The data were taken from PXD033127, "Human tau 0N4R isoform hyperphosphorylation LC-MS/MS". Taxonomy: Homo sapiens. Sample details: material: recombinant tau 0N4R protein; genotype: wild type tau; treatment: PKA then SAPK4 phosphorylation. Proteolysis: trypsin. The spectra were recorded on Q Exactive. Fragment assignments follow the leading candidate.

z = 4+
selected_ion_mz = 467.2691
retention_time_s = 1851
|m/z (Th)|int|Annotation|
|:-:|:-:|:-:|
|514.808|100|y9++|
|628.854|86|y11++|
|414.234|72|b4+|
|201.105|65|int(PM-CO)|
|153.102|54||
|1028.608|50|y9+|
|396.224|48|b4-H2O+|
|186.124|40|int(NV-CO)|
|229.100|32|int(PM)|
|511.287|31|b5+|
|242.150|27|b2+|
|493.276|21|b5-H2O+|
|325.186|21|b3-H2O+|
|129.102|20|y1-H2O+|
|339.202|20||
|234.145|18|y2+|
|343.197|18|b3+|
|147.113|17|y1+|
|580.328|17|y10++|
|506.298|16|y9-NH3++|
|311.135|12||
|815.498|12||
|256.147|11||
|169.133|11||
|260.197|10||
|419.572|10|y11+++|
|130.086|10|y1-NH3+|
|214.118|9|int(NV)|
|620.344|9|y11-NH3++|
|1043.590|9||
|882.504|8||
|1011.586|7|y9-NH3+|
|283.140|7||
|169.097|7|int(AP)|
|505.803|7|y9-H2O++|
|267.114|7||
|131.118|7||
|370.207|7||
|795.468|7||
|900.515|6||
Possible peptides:
1) LQTAPVPMPDLKNVKSK	0.99
Modified residues: none | Monoisotopic mass: 1865.0445 Da | Explained intensity: 80% | Backbone bonds with an ion: 9 of 16 | Stretches of unproven order: L1-Q2, P9-K15